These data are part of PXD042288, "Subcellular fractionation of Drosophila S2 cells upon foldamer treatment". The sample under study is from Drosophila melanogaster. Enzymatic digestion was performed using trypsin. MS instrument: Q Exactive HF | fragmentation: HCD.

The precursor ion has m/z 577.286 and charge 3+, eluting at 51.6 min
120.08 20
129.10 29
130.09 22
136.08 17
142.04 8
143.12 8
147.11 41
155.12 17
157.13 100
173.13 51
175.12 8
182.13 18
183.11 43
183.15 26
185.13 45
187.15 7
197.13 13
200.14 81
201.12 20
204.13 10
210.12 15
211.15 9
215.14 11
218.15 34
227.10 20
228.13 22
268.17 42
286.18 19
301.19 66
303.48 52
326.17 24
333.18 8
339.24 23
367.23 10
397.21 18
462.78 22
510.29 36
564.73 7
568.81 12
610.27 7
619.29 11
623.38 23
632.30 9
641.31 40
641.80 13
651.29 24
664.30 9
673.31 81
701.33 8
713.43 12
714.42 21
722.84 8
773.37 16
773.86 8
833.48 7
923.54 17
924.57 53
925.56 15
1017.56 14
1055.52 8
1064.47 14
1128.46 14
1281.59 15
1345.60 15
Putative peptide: ALTVPELTQQM[+15.9949]FDAK plus a sodium ion in place of a proton (+21.982 Da), site not determined, 40%; alternatively none of these, 60%
Neutral mass: 1728.836 Da
Peak annotations:
F immonium	120.08
y1-H2O	129.10
y1-NH3	130.09
y1	147.11
a2	157.13
b2	185.13
y2-H2O	200.14
y2-NH3	201.12
y2	218.15
b3-H2O	268.17
b3	286.18
y3	333.18
b4-H2O	367.23
y11-CH4SO 2+	641.31
y11-H2O 2+	664.30
y11 2+	673.31
y12 2+	722.84
y13 2+	773.37
y11	1345.60